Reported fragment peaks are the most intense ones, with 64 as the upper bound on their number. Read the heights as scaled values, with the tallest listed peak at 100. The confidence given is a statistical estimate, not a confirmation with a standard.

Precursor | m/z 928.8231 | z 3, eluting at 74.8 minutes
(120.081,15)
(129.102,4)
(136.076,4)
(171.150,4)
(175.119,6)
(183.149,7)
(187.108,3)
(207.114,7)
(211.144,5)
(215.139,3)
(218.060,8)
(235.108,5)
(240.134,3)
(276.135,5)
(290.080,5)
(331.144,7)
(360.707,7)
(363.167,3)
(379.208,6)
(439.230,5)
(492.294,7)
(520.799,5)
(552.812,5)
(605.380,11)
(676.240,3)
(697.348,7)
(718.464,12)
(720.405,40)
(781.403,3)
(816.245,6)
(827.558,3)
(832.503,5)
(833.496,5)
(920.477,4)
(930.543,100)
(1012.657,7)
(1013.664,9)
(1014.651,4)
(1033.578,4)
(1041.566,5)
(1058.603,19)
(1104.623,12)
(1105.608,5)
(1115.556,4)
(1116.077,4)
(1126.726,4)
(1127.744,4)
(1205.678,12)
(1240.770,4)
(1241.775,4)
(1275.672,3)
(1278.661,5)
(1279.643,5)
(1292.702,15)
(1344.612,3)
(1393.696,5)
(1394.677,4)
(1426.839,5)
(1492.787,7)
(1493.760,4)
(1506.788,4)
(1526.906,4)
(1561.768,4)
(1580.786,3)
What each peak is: no ion series assigned
Ranked matches: unassigned
Precursor neutral mass: 2783.447 Da

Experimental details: The sample material stems from Danio rerio. The sample: material: gastrointestinal tract. Peptides were produced with trypsin as the protease. Instrument: Q Exactive HF (fragmentation by HCD).